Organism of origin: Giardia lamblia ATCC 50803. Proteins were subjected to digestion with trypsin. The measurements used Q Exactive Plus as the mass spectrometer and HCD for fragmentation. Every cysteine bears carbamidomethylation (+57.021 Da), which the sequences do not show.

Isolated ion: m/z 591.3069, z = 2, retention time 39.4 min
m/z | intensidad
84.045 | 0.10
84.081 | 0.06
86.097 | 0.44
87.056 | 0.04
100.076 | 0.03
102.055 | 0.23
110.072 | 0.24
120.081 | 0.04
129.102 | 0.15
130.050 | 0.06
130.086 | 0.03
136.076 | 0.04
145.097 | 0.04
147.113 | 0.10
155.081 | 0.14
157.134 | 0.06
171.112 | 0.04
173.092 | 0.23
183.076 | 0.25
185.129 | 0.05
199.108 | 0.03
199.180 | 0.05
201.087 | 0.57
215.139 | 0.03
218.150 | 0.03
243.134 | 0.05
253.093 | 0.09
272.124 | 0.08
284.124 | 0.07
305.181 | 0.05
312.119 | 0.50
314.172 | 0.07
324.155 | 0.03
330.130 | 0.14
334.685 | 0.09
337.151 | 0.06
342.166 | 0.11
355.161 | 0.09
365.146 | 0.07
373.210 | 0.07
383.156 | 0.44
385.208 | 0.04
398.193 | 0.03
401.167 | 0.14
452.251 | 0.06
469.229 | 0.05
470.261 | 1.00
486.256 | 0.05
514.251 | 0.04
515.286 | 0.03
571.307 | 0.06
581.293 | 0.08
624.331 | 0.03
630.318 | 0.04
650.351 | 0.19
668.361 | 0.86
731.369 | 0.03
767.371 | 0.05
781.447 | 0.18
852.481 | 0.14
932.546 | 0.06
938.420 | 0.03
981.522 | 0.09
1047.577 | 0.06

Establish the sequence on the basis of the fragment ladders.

Neutral precursor mass: 1180.599 Da, from m/z 591.3069 at charge 2+.

The y ions, taken from the C-terminus, build up from water plus a proton (19.018):
y1 147.113: +128.095 = K
y3 373.210: +226.097 = tentatively E + P, order unknown
y4 470.261: +97.051 = P
y5 571.307: +101.046 = T
y6 668.361: +97.054 = P
y7 781.447: +113.086 = L/I
y8 852.481: +71.034 = A
y9 981.522: +129.041 = E
Final y -> MH+: 200.08 = tentatively A + E, order unknown

Reading from the N-terminal end, the b series starts at a proton (1.007):
b2 201.087: +200.080 = tentatively A + E, order unknown
b3 330.130: +129.043 = E
b4 401.167: +71.037 = A
b5 514.251: +113.084 = L/I

That gives [200.080]EALPTP[226.097]K; these steps do not settle the rest. Mass does not tell L from I, so L stands for either.

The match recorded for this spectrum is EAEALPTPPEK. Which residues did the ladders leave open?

EA accounts for the 200.080 gap (calc. 200.080).
PE accounts for the 226.097 gap (calc. 226.095).
The peptide's calculated mass is 1180.598 Da.

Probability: 0.99
Fragment assignments:
  147.113 y1
  373.210 y3
  470.261 y4
  571.307 y5
  668.361 y6
  334.685 y6++
  781.447 y7
  852.481 y8
  981.522 y9
  201.087 b2
  330.130 b3
  401.167 b4
  514.251 b5
  129.102 y1-H2O
  130.086 y1-NH3
  452.251 y4-H2O
  650.351 y6-H2O
  183.076 b2-H2O
  312.119 b3-H2O
  383.156 b4-H2O
  102.055 a1
  173.092 a2
  486.256 a5
  157.134 internal-AL-CO
  171.112 internal-PT-CO
  185.129 internal-AL
  199.108 internal-PT
  272.124 internal-AEA
  314.172 internal-EAL
  324.155 internal-PPE
  385.208 internal-AEAL
  84.045 imm(E-H2O)
  84.081 imm(K-NH3)
  86.097 imm(L/I)